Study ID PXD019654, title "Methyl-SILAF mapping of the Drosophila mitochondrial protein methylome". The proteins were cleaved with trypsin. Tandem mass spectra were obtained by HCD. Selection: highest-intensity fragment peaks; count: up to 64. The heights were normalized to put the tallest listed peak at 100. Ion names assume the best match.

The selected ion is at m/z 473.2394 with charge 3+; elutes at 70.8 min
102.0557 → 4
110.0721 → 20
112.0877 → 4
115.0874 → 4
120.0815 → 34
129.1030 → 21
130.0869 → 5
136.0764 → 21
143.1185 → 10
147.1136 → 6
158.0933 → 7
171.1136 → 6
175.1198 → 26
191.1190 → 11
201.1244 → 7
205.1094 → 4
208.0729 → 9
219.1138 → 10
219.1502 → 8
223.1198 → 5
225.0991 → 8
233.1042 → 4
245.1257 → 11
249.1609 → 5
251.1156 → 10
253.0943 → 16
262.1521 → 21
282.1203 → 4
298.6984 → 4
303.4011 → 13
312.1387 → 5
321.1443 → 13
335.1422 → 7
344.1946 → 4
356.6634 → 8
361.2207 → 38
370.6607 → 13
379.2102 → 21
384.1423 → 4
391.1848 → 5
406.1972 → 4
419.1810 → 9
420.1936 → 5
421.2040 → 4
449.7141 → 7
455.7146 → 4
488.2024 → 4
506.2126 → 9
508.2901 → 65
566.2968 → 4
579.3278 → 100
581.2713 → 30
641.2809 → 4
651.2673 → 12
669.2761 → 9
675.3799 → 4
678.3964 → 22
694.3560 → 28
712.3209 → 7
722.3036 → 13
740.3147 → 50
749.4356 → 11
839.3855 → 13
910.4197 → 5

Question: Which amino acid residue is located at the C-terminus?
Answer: R (arginine).

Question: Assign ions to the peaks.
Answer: 110.0721 -> imm. H; 112.0877 -> imm. R-NH3; 120.0815 -> imm. F; 136.0764 -> imm. Y; 143.1185 -> internal-AV-CO; 158.0933 -> y1-NH3; 171.1136 -> internal-AV; 175.1198 -> y1; 191.1190 -> internal-AF-CO; 219.1138 -> internal-AF; 225.0991 -> internal-HS; 245.1257 -> y2-NH3; 262.1521 -> y2; 282.1203 -> b3; 335.1422 -> b6(2+); 344.1946 -> y3-NH3; 361.2207 -> y3; 370.6607 -> b7(2+); 391.1848 -> a4; 419.1810 -> b4; 420.1936 -> b8(2+); 455.7146 -> b9(2+); 488.2024 -> b5-H2O; 506.2126 -> b5; 508.2901 -> y4; 579.3278 -> y5; 641.2809 -> a6; 651.2673 -> b6-H2O; 669.2761 -> b6; 678.3964 -> y6; 712.3209 -> a7; 722.3036 -> b7-H2O; 740.3147 -> b7; 749.4356 -> y7; 839.3855 -> b8; 910.4197 -> b9

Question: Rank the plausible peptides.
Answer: SGHHSYAVAFVSR - 0.98

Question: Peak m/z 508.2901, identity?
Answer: That peak, m/z 508.2901, is y4: the last 4 residues (FVSR), charge 1+.

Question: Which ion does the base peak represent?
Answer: At m/z 579.3278 the ion is y5, which denotes the last 5 residues (AFVSR), charge 1+.

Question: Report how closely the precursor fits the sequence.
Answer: The theoretical m/z is 473.2372, which gives an error of +4.6 ppm.